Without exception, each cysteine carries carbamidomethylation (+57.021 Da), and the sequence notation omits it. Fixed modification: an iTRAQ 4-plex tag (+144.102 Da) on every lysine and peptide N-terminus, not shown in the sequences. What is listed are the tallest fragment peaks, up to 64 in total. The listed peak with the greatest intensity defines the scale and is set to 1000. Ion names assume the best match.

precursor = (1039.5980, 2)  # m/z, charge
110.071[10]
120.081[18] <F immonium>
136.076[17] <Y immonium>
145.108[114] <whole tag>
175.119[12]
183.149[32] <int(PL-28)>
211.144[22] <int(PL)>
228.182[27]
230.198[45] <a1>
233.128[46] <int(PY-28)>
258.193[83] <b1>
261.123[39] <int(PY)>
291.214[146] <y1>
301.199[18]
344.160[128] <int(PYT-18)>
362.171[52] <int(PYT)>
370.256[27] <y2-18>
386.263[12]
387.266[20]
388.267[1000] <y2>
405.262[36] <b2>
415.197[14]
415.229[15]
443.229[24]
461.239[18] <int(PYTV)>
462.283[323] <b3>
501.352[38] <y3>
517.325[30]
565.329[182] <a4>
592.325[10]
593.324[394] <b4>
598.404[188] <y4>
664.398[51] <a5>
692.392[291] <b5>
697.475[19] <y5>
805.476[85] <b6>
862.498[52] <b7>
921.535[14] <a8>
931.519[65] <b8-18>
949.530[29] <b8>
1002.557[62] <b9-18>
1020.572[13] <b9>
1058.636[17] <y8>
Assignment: LFGMVLGSAPYTVPLPK, probability 99%
Modified residues: only the fixed ones | Formula: C94[13C]6H160N20[15N]2O23S | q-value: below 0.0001 | Taxon: Mus musculus | Measured neutral mass: 2077.181 Da | Residues whose order the peaks leave open: P10-T12

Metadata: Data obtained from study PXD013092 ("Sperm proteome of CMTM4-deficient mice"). The sample is from Mus musculus. Experimental condition: material: sperm; itraq mix: Cmtm4 knockout and wild type. Proteins were proteolysed with trypsin. Which instrument? Q Exactive.